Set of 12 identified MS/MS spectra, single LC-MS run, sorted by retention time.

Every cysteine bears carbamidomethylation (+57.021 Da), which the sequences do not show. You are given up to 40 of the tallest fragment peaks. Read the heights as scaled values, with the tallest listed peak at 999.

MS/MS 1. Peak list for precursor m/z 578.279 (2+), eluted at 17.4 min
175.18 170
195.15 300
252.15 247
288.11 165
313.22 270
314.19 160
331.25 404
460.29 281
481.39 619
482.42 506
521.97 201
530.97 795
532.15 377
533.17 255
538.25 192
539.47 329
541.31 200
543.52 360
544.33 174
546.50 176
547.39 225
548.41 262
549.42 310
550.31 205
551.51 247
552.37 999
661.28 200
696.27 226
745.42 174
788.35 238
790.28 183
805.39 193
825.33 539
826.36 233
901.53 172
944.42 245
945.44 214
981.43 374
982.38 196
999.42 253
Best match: GHGVSEEERR
Conf.: confident, 99%
Not ruled out: nothing close
Residues the ladder does not order: G1-H2, S5-E7
Fragment matches:
175.18,y1
331.25,y2
460.29,y3
805.39,y6
481.39,y8^2
195.15,b2
252.15,b3
696.27,b7
825.33,b8
981.43,b9
313.22,y2-H2O
788.35,y6-NH3
944.42,y8-NH3
826.36,b8 M+1
982.38,b9 M+1

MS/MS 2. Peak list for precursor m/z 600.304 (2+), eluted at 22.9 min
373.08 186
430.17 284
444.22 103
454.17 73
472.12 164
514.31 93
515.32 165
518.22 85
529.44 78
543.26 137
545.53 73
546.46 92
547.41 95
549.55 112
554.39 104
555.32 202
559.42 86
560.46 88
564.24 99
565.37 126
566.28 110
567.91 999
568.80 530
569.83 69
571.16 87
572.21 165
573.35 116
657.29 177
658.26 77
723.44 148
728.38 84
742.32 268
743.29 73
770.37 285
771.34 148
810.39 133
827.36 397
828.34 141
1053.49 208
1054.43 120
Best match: GREEGQLGPEK
Conf.: confident, 99%
Not ruled out: nothing close
Residues the ladder does not order: G1-E4, G5-Q6, P9-E10
Fragment matches:
373.08,y3
430.17,y4
543.26,y5
728.38,y7
472.12,b4
657.29,b6
770.37,b7
827.36,b8
1053.49,b10
454.17,b4-H2O
810.39,b8-NH3
444.22,a4
742.32,a7
658.26,b6 M+1
771.34,b7 M+1
828.34,b8 M+1
1054.43,b10 M+1

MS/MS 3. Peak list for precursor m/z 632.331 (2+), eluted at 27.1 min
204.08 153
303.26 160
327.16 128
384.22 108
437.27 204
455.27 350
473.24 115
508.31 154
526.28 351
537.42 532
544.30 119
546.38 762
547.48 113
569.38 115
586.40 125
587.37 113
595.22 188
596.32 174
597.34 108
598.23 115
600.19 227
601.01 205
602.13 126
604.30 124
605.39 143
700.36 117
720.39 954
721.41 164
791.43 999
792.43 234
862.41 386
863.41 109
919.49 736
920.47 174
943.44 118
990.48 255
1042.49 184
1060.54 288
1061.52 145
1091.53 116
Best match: TATAGAASSGSVVGK
Conf.: confident, 99%
Not ruled out: nothing close
Residues the ladder does not order: T1-A2, G5-A6, G10-V12, G14-K15
Fragment matches:
204.08,y2
303.26,y3
546.38,y6
720.39,y8
791.43,y9
919.49,y11
990.48,y12
1091.53,y13
473.24,b6
544.30,b7
1060.54,b13
537.42,y13-H2O^2
327.16,b4-H2O
455.27,b6-H2O
526.28,b7-H2O
700.36,b9-H2O
943.44,b12-H2O
1042.49,b13-H2O
384.22,b5-H2O or y4-H2O
862.41,y10 or b11
547.48,y6 M+1
721.41,y8 M+1
792.43,y9 M+1
920.47,y11 M+1
1061.52,b13 M+1

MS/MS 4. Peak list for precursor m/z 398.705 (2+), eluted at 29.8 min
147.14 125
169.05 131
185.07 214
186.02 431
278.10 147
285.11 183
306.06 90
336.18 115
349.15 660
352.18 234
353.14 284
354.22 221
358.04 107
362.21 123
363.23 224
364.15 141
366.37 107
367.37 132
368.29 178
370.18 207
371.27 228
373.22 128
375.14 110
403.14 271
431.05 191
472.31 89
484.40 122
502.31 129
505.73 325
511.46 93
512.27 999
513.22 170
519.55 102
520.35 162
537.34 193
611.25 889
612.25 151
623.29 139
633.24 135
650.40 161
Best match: ANVYAMK
Conf.: confident, 99%
Not ruled out: nothing close
Residues the ladder does not order: none
Fragment matches:
147.14,y1
278.10,y2
349.15,y3
512.27,y4
611.25,y5
363.23,y6^2
186.02,b2
285.11,b3
650.40,b6
169.05,b2-NH3
633.24,b6-NH3
513.22,y4 M+1
612.25,y5 M+1

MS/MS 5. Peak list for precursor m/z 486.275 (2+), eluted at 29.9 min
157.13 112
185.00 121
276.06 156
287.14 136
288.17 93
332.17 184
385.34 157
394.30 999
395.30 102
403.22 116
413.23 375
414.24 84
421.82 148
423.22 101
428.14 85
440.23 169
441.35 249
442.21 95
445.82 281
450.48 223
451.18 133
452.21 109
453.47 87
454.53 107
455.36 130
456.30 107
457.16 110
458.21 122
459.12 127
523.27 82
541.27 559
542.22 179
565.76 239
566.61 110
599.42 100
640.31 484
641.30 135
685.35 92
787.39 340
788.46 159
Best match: ALFVQHTR
Conf.: confident, 99%
Not ruled out: nothing close
Residues the ladder does not order: A1-L2, T7-R8
Fragment matches:
276.06,y2
413.23,y3
541.27,y4
640.31,y5
787.39,y6
394.30,y6^2
185.00,b2
332.17,b3
523.27,y4-H2O
157.13,a2
403.22,a4
414.24,y3 M+1
641.30,y5 M+1
788.46,y6 M+1

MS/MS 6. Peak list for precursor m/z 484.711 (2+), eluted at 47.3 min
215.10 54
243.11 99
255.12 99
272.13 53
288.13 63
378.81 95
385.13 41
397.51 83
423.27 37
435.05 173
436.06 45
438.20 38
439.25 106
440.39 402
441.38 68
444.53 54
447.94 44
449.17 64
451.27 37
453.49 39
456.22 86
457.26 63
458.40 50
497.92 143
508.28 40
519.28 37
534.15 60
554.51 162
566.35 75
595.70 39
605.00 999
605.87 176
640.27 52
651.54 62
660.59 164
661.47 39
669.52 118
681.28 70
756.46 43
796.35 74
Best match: GDDDMFLR
Conf.: fairly confident, 90%
Not ruled out: nothing close
Residues the ladder does not order: F6-R8
Fragment matches:
435.05,y3
566.35,y4
796.35,y6
456.22,y7^2
534.15,b5
385.13,b4-H2O
436.06,y3 M+1

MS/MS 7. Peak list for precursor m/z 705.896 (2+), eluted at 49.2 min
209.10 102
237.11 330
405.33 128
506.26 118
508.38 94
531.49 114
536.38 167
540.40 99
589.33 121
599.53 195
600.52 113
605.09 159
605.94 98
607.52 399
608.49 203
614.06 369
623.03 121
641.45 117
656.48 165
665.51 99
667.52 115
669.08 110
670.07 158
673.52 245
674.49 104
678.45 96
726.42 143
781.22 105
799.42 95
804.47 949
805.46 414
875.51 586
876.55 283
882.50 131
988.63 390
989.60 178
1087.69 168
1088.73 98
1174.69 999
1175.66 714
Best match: HVSVLAPNGLFTR
Conf.: confident, 99%
Not ruled out: nothing close
Residues the ladder does not order: H1-V2, P7-R13
Fragment matches:
804.47,y7
875.51,y8
988.63,y9
1087.69,y10
1174.69,y11
237.11,b2
607.52,b6
589.33,b6-H2O
209.10,a2
508.38,a5
405.33,b4-H2O or y3-H2O
536.38,y4 or b5
608.49,b6 M+1
805.46,y7 M+1
876.55,y8 M+1
989.60,y9 M+1
1088.73,y10 M+1
1175.66,y11 M+1

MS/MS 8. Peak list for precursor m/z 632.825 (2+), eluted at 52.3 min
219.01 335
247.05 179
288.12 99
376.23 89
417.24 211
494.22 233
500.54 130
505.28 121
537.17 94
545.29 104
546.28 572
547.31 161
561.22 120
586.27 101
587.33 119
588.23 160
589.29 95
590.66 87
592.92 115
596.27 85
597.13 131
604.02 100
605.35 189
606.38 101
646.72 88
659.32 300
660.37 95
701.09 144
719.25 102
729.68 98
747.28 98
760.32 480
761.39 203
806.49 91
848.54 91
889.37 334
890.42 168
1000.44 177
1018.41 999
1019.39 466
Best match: FVEETLEELR
Conf.: confident, 99%
Not ruled out: nothing close
Residues the ladder does not order: F1-V2, L9-R10
Fragment matches:
288.12,y2
417.24,y3
546.28,y4
659.32,y5
760.32,y6
889.37,y7
1018.41,y8
247.05,b2
376.23,b3
505.28,b4
719.25,b6
1000.44,y8-H2O
588.23,b5-H2O
219.01,a2
547.31,y4 M+1
660.37,y5 M+1
761.39,y6 M+1
890.42,y7 M+1
1019.39,y8 M+1

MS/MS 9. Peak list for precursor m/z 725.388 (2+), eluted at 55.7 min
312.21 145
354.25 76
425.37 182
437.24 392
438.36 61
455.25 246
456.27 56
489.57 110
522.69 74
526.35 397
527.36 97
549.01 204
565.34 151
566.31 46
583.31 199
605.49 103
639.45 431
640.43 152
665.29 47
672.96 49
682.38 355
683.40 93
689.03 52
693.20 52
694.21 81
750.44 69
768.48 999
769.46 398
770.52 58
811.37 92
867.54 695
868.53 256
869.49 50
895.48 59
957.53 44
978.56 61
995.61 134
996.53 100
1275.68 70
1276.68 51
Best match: (pyro)-QELTQVELTLHR
Conf.: confident, 99%
Not ruled out: nothing close
Residues the ladder does not order: Q1-E2
Fragment matches:
312.21,y2
425.37,y3
526.35,y4
639.45,y5
768.48,y6
867.54,y7
995.61,y8
549.01,y9^2
605.49,y10^2
354.25,b3
455.25,b4
583.31,b5
682.38,b6
811.37,b7
1275.68,b11
750.44,y6-H2O
978.56,y8-NH3
489.57,y8-H2O^2
437.24,b4-H2O
565.34,b5-H2O
665.29,b6-NH3
456.27,b4 M+1
527.36,y4 M+1
640.43,y5 M+1
683.40,b6 M+1
769.46,y6 M+1
868.53,y7 M+1
996.53,y8 M+1
1276.68,b11 M+1

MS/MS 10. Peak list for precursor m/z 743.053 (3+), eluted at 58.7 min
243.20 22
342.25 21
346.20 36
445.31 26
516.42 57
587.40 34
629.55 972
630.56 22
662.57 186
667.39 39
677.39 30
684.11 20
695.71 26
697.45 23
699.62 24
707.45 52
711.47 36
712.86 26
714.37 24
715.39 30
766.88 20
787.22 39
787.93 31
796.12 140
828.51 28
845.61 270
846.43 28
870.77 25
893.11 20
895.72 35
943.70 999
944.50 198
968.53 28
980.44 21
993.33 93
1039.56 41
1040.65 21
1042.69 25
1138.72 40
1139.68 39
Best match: EIVPVVQCTYALEEVAAAHK
Conf.: fairly confident, 90%
Not ruled out: nothing close
Residues the ladder does not order: E1-I2, P4-V5, Q7-K20
Fragment matches:
796.12,y14^2
845.61,y15^2
943.70,y17^2
629.55,y17^3
993.33,y18^2
662.57,y18^3
243.20,b2
342.25,b3
707.45,y7-H2O

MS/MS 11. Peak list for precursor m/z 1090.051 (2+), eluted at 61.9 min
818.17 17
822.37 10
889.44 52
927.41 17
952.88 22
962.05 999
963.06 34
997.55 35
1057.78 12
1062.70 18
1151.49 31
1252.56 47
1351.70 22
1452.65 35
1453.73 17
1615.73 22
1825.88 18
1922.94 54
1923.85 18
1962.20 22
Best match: NAAPPLYTVTAEEYEAVAAAK
Conf.: confident, 99%
Not ruled out: nothing close
Residues the ladder does not order: N1-A2, P5-L6, A11-E13, Y14-K21
Fragment matches:
822.37,y8
1151.49,y11
1252.56,y12
1351.70,y13
1452.65,y14
1615.73,y15
1825.88,y17
1922.94,y18
962.05,y18^2
997.55,y19^2
927.41,b9
952.88,y18-H2O^2
1453.73,y14 M+1
1923.85,y18 M+1

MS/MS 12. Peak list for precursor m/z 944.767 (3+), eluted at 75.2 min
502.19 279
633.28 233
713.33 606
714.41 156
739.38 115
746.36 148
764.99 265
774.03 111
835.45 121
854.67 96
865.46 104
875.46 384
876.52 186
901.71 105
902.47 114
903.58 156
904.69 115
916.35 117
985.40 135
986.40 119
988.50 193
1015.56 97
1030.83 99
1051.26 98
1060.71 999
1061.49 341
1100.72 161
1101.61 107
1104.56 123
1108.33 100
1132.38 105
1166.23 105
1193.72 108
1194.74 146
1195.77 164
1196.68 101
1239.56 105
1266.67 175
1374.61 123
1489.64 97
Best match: AVAGEADVPFFSCSGSDFIELMGGSGPK
Conf.: fairly confident, 90%
Not ruled out: nothing close
Residues the ladder does not order: A1-V8, P9-F11, S12-F18, G24-S25, G26-K28
Fragment matches:
502.19,y6
633.28,y7
746.36,y8
875.46,y9
988.50,y10
1060.71,y20^2
713.33,b8
1104.56,b11
1100.72,b21^2
1166.23,b22^2
1194.74,b23^2
1266.67,b25^2
739.38,b15-H2O^2
714.41,b8 M+1
876.52,y9 M+1

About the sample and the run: The sample comes from Trypanosoma cruzi Dm28c. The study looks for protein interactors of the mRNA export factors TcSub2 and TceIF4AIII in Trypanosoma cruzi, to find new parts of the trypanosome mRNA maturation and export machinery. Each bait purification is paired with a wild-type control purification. Experimental condition: strain: Dm28c; genotype: wild type. The protein sample was treated with trypsin for digestion. The peptides were measured on LTQ Orbitrap XL ETD. MS2 resolution: low (0.5 m/z tolerance).